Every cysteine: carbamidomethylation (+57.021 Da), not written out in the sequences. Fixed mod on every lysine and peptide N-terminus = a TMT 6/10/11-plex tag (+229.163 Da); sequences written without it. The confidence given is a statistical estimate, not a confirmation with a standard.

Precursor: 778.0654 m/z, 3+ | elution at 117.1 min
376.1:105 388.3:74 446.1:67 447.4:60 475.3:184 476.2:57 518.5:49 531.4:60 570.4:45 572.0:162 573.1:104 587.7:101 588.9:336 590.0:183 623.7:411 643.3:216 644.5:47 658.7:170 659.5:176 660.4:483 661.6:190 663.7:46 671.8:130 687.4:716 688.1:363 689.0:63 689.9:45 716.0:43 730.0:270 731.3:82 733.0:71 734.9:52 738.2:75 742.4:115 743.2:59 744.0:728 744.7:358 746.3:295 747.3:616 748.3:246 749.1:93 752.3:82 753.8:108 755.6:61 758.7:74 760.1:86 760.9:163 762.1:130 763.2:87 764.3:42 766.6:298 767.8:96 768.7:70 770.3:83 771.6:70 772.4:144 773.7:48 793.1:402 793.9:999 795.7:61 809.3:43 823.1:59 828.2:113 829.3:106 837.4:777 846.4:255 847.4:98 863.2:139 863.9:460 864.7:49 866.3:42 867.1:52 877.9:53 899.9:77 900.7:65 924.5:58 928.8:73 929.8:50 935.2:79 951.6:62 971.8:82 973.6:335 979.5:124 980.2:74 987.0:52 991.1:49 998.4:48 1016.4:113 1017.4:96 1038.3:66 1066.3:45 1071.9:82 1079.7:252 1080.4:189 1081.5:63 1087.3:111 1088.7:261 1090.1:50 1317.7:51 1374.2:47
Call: SEESMPGGGLAAGLVSANSNVR
Confidence: 90%
Not ruled out: none close
Mods: only the fixed ones
Chemical formula: C93[13C]4H163N28[15N]O35S
Theoretical neutral mass: 2331.1692 Da
Mass error: +2.2 ppm
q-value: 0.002
Protein match: Ral GTPase-activating protein subunit alpha-1 (Ralgapa1, Q6GYP7)
Organism: Mus musculus
Precursor neutral mass: 2331.174 Da
Order taken from the database: S1-E2, E3-M5, P6-A11, N20-V21
Fragment annotation: 388.3 = y(3); 446.1 = b(2); 475.3 = y(4); 476.2 = y(4) isotope; 588.9 = y(5); 623.7 = b(11)++; 643.3 = y(6)-NH3; 644.5 = y(6)-NH3 isotope; 658.7 = b(12)++; 660.4 = y(6); 687.4 = b(13)++; 744.0 = b(14)++; 747.3 = y(7); 748.3 = y(7) isotope; 770.3 = y(17)++; 772.4 = parent-H2O+++; 793.1 = b(5) or b(15)++; 837.4 = b(16)++; 846.4 = y(8); 847.4 = y(8) isotope; 998.4 = y(10)-H2O; 1016.4 = y(10); 1079.7 = b(21)++

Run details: The study's record names Homo sapiens and Mus musculus. The sample: material: hippocampus; tmt channels: Ubqln2 knockout and wild type littermates mixed; method: TMT10-plex SPS-MS3, Orbitrap Fusion; fraction: 3. Proteolytic enzyme: trypsin. The data were collected using CID fragmentation. Low-resolution MS/MS; allow 0.5 m/z on fragment masses.